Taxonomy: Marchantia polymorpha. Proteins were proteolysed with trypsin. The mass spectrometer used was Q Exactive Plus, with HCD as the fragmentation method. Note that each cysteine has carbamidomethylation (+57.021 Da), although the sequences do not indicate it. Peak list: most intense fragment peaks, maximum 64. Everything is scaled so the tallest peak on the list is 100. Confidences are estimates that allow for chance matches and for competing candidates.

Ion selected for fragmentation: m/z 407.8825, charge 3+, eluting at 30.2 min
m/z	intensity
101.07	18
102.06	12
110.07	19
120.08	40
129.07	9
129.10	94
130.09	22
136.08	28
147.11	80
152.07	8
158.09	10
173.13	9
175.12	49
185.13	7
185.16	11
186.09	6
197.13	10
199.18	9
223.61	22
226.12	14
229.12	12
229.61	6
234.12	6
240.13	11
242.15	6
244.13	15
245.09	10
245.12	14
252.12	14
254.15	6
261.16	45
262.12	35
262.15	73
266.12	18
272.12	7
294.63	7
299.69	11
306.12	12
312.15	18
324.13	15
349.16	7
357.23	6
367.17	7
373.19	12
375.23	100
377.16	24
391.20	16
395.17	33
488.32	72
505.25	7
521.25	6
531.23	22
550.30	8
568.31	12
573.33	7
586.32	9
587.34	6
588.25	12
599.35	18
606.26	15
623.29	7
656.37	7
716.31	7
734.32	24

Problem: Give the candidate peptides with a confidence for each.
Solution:
  EGHAPGGQLISR (0.99)

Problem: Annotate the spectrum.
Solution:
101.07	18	imm. Q
102.06	12	a1
110.07	19	imm. H
120.08	40	n/a
129.07	9	n/a
129.10	94	n/a
130.09	22	n/a
136.08	28	n/a
147.11	80	n/a
152.07	8	n/a
158.09	10	y1-NH3
173.13	9	n/a
175.12	49	y1
185.13	7	n/a
185.16	11	n/a
186.09	6	int GQ
197.13	10	n/a
199.18	9	n/a
223.61	22	n/a
226.12	14	int APG
229.12	12	n/a
229.61	6	n/a
234.12	6	n/a
240.13	11	n/a
242.15	6	int QL
244.13	15	n/a
245.09	10	n/a
245.12	14	y2-NH3
252.12	14	n/a
254.15	6	n/a
261.16	45	n/a
262.12	35	n/a
262.15	73	y2
266.12	18	b6-H2O²⁺
272.12	7	n/a
294.63	7	b7-H2O²⁺
299.69	11	y5-H2O²⁺
306.12	12	b3-H2O
312.15	18	n/a
324.13	15	b3
349.16	7	n/a
357.23	6	y3-H2O
367.17	7	a4
373.19	12	n/a
375.23	100	y3
377.16	24	b4-H2O
391.20	16	n/a
395.17	33	b4
488.32	72	y4
505.25	7	n/a
521.25	6	n/a
531.23	22	b6-H2O
550.30	8	n/a
568.31	12	n/a
573.33	7	n/a
586.32	9	n/a
587.34	6	n/a
588.25	12	b7-H2O
599.35	18	y5-NH3
606.26	15	b7
623.29	7	n/a
656.37	7	y6-NH3
716.31	7	b8-H2O
734.32	24	b8

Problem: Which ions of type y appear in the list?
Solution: y1, y2, y3 and y4.